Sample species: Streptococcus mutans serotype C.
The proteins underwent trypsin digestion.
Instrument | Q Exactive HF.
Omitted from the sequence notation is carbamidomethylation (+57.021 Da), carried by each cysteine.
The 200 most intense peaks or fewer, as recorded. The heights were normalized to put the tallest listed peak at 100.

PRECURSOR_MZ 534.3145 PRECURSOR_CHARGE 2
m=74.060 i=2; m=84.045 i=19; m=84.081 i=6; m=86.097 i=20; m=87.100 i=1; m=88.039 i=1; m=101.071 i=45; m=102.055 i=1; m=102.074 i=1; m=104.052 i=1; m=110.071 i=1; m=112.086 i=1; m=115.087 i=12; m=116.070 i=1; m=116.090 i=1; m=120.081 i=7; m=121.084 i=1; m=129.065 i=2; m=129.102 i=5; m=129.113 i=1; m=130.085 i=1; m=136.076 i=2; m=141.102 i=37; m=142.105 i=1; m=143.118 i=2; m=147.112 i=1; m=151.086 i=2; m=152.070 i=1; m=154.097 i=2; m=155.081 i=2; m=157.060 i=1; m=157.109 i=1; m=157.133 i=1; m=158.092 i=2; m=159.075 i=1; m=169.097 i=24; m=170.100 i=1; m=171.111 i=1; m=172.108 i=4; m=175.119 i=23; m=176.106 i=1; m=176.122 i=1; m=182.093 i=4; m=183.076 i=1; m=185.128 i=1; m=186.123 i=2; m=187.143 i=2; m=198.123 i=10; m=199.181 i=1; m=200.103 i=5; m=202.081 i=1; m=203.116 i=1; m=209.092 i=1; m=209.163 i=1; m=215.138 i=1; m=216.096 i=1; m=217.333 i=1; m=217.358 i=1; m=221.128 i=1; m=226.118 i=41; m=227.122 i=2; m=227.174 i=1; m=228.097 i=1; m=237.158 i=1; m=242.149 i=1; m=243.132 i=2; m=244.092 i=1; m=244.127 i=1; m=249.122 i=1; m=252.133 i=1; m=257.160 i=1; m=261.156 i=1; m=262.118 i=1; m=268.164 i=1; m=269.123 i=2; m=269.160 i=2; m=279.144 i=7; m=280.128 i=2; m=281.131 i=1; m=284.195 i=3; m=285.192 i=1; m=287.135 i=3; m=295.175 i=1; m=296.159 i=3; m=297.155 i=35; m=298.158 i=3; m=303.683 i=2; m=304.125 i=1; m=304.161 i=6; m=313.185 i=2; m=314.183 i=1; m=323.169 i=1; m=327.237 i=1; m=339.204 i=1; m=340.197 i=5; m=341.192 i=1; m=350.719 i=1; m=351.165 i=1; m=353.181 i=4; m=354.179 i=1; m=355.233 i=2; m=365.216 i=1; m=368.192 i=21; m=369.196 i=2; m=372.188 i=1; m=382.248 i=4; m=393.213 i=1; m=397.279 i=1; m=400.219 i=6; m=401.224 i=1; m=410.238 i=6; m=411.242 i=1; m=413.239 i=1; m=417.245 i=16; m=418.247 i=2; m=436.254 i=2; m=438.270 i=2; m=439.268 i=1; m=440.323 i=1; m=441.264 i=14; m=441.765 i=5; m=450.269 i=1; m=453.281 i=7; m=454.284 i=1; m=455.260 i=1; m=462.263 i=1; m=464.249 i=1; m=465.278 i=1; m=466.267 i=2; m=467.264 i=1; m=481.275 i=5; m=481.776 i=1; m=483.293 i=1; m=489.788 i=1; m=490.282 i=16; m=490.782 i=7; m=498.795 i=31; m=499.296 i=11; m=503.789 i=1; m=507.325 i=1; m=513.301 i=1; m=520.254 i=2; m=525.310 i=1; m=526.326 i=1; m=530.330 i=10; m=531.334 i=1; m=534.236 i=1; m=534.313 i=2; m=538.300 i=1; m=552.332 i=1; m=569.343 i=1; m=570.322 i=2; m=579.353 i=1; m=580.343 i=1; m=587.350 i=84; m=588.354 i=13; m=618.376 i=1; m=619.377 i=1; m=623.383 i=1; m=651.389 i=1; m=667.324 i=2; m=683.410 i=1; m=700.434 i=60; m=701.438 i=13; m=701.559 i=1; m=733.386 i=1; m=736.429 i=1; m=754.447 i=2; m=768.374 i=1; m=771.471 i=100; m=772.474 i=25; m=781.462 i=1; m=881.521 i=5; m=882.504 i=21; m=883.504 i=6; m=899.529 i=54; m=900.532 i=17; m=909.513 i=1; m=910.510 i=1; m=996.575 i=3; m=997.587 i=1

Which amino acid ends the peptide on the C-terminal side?
R, arginine.

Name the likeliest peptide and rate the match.
APQALGILER [99%]

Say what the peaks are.
- 84.045: immonium E-H2O
- 86.097: immonium L/I
- 87.100: immonium L/I 13C
- 101.071: immonium Q
- 102.055: immonium E
- 102.074: immonium Q 13C
- 112.086: immonium R-NH3
- 129.113: immonium R
- 141.102: a2
- 142.105: a2 13C
- 143.118: LG-CO internal
- 151.086: b2-H2O
- 157.109: y1-H2O
- 157.133: AL-CO internal
- 158.092: y1-NH3
- 169.097: b2
- 170.100: b2 13C
- 171.111: LG internal
- 172.108: QA-CO internal
- 175.119: y1
- 176.122: y1 13C
- 185.128: AL internal
- 198.123: PQ-CO internal
- 199.181: IL-CO internal
- 200.103: QA internal
- 215.138: LE-CO internal
- 226.118: PQ internal
- 227.122: PQ internal 13C
- 227.174: IL internal
- 242.149: ALG internal
- 243.132: LE internal
- 269.160: a3
- 279.144: b3-H2O
- 280.128: b3-NH3
- 281.131: b3-NH3 13C
- 284.195: LGI internal
- 287.135: y2-NH3
- 297.155: b3
- 298.158: b3 13C
- 304.161: y2
- 313.185: QAL internal
- 340.197: a4
- 350.719: y6^2+
- 351.165: b4-NH3
- 355.233: ALGI internal
- 368.192: b4
- 369.196: b4 13C
- 397.279: LGIL internal
- 400.219: y3-NH3
- 401.224: y3-NH3 13C
- 410.238: PQAL internal
- 411.242: PQAL internal 13C
- 413.239: GILE internal
- 417.245: y3
- 418.247: y3 13C
- 441.264: y8-H2O^2+
- 441.765: y8-H2O^2+ 13C
- 450.269: y8^2+
- 453.281: a5
- 454.284: a5 13C
- 464.249: b5-NH3
- 467.264: PQALG internal
- 481.275: b5
- 489.788: y9-H2O^2+
- 490.282: y9-NH3^2+
- 490.782: y9-NH3^2+ 13C
- 498.795: y9^2+
- 499.296: y9^2+ 13C
- 513.301: y4-NH3
- 525.310: precursor-H2O^2+
- 530.330: y4
- 531.334: y4 13C
- 534.313: precursor^2+
- 538.300: b6
- 569.343: y5-H2O
- 570.322: y5-NH3
- 580.343: PQALGI internal
- 587.350: y5
- 588.354: y5 13C
- 683.410: y6-NH3
- 700.434: y6
- 701.438: y6 13C
- 754.447: y7-NH3
- 771.471: y7
- 772.474: y7 13C
- 881.521: y8-H2O
- 882.504: y8-NH3
- 883.504: y8-NH3 13C
- 899.529: y8
- 900.532: y8 13C
- 996.575: y9
- 997.587: y9 13C

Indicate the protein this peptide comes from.
Asparagine--tRNA ligase (asnS, Q8DTM2), residues 264 to 273.

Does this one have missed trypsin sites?
Zero.